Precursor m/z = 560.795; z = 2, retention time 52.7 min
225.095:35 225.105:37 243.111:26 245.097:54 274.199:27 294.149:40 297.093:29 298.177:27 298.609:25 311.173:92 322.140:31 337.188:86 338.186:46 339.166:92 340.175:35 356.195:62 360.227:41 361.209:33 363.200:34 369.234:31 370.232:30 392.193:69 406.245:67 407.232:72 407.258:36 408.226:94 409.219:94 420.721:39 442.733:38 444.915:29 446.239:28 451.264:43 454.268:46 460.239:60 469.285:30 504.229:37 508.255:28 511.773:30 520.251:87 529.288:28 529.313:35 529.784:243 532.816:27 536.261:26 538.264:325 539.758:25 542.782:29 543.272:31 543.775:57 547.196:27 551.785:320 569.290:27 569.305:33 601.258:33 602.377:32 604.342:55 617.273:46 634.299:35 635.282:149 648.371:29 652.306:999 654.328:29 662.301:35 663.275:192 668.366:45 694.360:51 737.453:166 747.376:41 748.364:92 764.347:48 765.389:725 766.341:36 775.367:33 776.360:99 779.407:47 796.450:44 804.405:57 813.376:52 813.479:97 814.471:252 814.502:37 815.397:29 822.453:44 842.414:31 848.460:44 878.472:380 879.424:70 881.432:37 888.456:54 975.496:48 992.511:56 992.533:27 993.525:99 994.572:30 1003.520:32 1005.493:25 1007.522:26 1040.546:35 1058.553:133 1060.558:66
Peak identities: 652.306 y5, 765.389 y6, 878.472 y7, 538.264 y4, 551.785 precursor-H2O^2+, 635.282 y5-NH3, 409.219 y3, 748.364 y6-NH3, 339.166 b3-NH3, 520.251 y4-H2O, 392.193 y3-NH3, 356.195 b3, 992.511 y8, 694.360 b6-H2O, 975.496 y8-NH3, 338.186 b3-H2O, 451.264 b4-H2O, 747.376 y6-H2O, 634.299 y5-H2O, 225.095 b2-H2O, 842.414 b7-NH3, 469.285 b4, 243.111 b2
Matches: {"QNLLNEFSR": "99%"}
Monoisotopic mass: 1119.5673 Da
Intensity explained: 49%
Peptide ends: one end was not made by the enzyme
Stretches of unproven order: F7-R9

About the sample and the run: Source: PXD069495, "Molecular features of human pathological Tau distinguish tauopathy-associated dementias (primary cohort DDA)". The analysed material came from Homo sapiens. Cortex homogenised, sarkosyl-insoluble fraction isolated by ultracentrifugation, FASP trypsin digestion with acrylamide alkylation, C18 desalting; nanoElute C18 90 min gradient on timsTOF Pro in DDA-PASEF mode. The sample: material: cerebral cortex; clinical group: Alzheimer disease; extract: sarkosyl-insoluble fraction. The proteins underwent trypsin digestion. Mass spectrometer: timsTOF Pro.